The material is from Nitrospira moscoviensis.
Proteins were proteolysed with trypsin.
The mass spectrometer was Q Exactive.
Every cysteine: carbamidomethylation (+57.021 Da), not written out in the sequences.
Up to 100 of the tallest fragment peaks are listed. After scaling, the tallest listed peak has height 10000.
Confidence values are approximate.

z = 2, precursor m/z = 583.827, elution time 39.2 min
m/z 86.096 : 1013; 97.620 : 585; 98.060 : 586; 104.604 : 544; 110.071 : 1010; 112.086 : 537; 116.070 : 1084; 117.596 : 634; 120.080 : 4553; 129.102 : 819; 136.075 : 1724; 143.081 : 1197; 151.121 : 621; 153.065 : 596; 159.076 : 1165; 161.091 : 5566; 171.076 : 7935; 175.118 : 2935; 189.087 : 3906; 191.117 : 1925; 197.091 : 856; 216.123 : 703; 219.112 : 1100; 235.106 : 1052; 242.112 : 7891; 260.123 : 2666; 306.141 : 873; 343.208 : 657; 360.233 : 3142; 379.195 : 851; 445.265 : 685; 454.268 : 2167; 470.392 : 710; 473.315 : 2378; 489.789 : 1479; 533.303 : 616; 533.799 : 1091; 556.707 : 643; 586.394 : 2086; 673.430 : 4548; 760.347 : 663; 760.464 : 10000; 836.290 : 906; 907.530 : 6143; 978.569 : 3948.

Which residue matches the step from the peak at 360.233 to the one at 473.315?
Measured gap 113.082 versus residue mass 113.084: a match to leucine or isoleucine (L/I).

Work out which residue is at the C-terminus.
The residue is arginine (R).

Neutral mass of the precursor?
Taking the proton mass 1.00728 off the m/z and then multiplying by 2 gives 1165.639 Da.

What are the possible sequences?
1) TSAFSSLIGKR (99%)

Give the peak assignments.
86.10 is L/I immonium, 112.09 is R-NH3 immonium, 120.08 is F immonium, 159.08 is int SA, 161.09 is a2, 171.08 is b2-H2O, 175.12 is y1, 189.09 is b2, 191.12 is int AF-CO, 219.11 is int AF, 235.11 is int FS, 242.11 is b3-H2O, 260.12 is b3, 306.14 is int SAF, 343.21 is y3-NH3, 360.23 is y3, 445.27 is y8-H2O²⁺, 454.27 is y8²⁺, 473.32 is y4, 489.79 is y9²⁺, 533.30 is y10²⁺, 586.39 is y5, 673.43 is y6, 760.46 is y7, 907.53 is y8, 978.57 is y9